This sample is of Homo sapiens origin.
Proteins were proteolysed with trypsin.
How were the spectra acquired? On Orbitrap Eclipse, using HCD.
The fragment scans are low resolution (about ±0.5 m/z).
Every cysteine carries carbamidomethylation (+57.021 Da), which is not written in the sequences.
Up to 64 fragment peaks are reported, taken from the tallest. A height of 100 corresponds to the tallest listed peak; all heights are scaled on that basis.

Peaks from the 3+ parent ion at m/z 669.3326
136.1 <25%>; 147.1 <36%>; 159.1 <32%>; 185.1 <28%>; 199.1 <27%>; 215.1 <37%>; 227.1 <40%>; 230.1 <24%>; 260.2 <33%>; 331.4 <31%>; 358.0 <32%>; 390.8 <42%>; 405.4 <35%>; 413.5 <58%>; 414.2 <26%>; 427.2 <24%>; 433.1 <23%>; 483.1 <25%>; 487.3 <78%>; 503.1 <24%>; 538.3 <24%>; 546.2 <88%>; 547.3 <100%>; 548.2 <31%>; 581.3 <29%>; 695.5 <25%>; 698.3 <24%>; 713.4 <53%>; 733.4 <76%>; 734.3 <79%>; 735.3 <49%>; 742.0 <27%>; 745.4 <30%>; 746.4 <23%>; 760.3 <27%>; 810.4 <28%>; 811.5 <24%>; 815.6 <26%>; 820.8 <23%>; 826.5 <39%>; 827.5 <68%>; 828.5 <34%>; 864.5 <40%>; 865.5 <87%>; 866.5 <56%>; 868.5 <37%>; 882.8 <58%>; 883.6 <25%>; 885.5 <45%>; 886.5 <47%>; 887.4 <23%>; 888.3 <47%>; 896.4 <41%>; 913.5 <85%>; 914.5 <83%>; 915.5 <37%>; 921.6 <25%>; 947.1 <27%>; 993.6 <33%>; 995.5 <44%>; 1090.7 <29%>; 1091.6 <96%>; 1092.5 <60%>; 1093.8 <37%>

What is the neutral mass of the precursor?
Mass (neutral) 2004.976 Da, computed as (m/z − 1.00728) × 3.

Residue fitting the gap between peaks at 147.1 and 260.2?
With a residue mass of 113.1, leucine or isoleucine (L/I) matches the gap of 113.1.

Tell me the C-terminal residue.
K, that is, lysine.

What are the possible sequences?
LEDENNRYQVELENLK
Assignment confidence: very strong
Could also be: n/a

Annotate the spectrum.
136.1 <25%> [Imm-Y]; 147.1 <36%> [y(1)]; 159.1 <32%> [?]; 185.1 <28%> [?]; 199.1 <27%> [?]; 215.1 <37%> [a(2)]; 227.1 <40%> [?]; 230.1 <24%> [?]; 260.2 <33%> [y(2)]; 331.4 <31%> [?]; 358.0 <32%> [b(3)]; 390.8 <42%> [?]; 405.4 <35%> [?]; 413.5 <58%> [?]; 414.2 <26%> [?]; 427.2 <24%> [?]; 433.1 <23%> [?]; 483.1 <25%> [?]; 487.3 <78%> [?]; 503.1 <24%> [y(4)]; 538.3 <24%> [?]; 546.2 <88%> [?]; 547.3 <100%> [?]; 548.2 <31%> [?]; 581.3 <29%> [?]; 695.5 <25%> [?]; 698.3 <24%> [b(6)-NH3]; 713.4 <53%> [?]; 733.4 <76%> [?]; 734.3 <79%> [?]; 735.3 <49%> [?]; 742.0 <27%> [?]; 745.4 <30%> [y(6)]; 746.4 <23%> [?]; 760.3 <27%> [y(12)²⁺]; 810.4 <28%> [?]; 811.5 <24%> [?]; 815.6 <26%> [?]; 820.8 <23%> [?]; 826.5 <39%> [?]; 827.5 <68%> [?]; 828.5 <34%> [?]; 864.5 <40%> [?]; 865.5 <87%> [?]; 866.5 <56%> [?]; 868.5 <37%> [?]; 882.8 <58%> [y(14)²⁺]; 883.6 <25%> [?]; 885.5 <45%> [?]; 886.5 <47%> [?]; 887.4 <23%> [?]; 888.3 <47%> [?]; 896.4 <41%> [?]; 913.5 <85%> [?]; 914.5 <83%> [?]; 915.5 <37%> [?]; 921.6 <25%> [b(15)-H2O²⁺]; 947.1 <27%> [y(15)²⁺]; 993.6 <33%> [?]; 995.5 <44%> [?]; 1090.7 <29%> [?]; 1091.6 <96%> [?]; 1092.5 <60%> [?]; 1093.8 <37%> [?]

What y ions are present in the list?
y1, y2, y4, y6, y12, y14 and y15.

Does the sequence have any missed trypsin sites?
Missed cleavage count: 1; located after R7.

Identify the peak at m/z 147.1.
Identity of m/z 147.1: y(1) - the last residue (K), charge 1+.

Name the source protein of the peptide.
TATA element modulatory factor (TMF1, P82094), residues 859 to 874.